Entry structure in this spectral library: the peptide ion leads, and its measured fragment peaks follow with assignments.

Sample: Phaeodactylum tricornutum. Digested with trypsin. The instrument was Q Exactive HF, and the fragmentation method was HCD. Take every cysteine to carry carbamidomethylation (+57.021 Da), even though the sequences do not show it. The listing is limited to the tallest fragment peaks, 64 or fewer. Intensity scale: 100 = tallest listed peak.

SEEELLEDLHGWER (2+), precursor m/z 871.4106
```text
102.055=4 Imm-E
112.087=2 Imm-R-NH3
120.081=11
127.086=7
129.102=7
136.075=7
158.092=5 y1-NH3
159.077=6
171.076=3
173.128=3
175.119=21 y1
183.113=2
187.071=2
189.086=2 a2
201.088=2
201.123=33
217.082=8 b2
229.118=13
243.134=2
249.123=2
258.146=2
259.092=5
272.124=2
277.118=6
284.160=2
285.144=2
288.119=7
302.183=3
305.161=7
312.154=2
322.187=100
322.232=2
330.166=5
346.125=4 b3
369.176=4
390.236=2
420.189=2
457.165=2 b4-H2O
475.164=4 b4
477.211=5
494.235=9
547.265=5 y4
570.251=2 b5-H2O
577.278=3
593.307=8
684.322=3 y5
699.342=2
740.372=15
797.401=7 y6
852.406=17
869.418=12
912.425=4 y7
921.451=4
940.448=19
1041.482=6 y8
1055.558=1
1069.480=3
1126.512=16
1143.534=2
1154.557=7 y9
1156.547=2
1204.649=2
1223.618=2
1227.567=8
```
Match confidence: 0.90